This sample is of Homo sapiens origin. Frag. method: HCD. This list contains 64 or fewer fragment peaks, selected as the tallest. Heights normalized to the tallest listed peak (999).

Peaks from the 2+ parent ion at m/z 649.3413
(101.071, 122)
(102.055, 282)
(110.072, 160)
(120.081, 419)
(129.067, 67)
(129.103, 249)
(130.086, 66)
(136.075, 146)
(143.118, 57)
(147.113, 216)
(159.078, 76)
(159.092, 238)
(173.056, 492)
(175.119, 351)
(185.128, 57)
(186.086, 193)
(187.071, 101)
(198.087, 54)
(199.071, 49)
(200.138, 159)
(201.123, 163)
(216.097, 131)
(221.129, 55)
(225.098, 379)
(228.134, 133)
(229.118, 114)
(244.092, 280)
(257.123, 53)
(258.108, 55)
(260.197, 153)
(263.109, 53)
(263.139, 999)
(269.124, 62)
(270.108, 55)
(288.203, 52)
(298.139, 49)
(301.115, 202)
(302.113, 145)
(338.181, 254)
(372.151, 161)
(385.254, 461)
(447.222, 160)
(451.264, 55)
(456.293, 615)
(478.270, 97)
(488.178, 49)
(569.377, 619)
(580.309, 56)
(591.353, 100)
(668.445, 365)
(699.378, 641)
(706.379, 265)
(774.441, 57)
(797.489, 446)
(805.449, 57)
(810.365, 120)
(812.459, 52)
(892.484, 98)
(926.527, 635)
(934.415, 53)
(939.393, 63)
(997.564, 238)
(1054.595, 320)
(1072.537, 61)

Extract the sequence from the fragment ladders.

Precursor m/z 649.3413, charge 2+, neutral mass 1296.668 Da.

y ladder (C-terminus first), start = water + proton (19.018):
y1 175.119: +156.101 = R
y2 288.203: +113.084 = L/I
y3 385.254: +97.051 = P
y4 456.293: +71.039 = A
y5 569.377: +113.084 = L/I
y6 668.445: +99.068 = V
y7 797.489: +129.044 = E
y8 926.527: +129.038 = E
y9 997.564: +71.037 = A
y10 1054.595: +57.031 = G
MH+ - last y ion: 243.08 = perhaps D + Q, or E + N (order unknown)

The b ions, taken from the N-terminus, build up from a proton (1.007):
b2 173.056: +172.049 = perhaps D + G (order unknown)
b3 244.092: +71.036 = A
b4 301.115: +57.023 = G
b5 372.151: +71.036 = A

Result: {172.049}AGAEEVLAPLR, incomplete where a mass is shown. L is written for L/I.

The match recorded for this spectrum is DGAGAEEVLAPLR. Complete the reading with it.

DG accounts for the 172.049 gap (calc. 172.048).
The whole peptide comes to 1296.667 Da, against 1296.668 measured.

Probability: 99%
What each peak is:
mz,ion
101.071,int GA-CO
102.055,immonium E
129.067,int GA
173.056,b2
175.119,y1
185.128,int LA
186.086,int GAG
201.123,int EV-CO
216.097,a3
229.118,int EV
244.092,b3
257.123,int GAGA
258.108,int GAE
288.203,y2
301.115,b4
372.151,b5
385.254,y3
456.293,y4
569.377,y5
668.445,y6
797.489,y7
926.527,y8
997.564,y9
1054.595,y10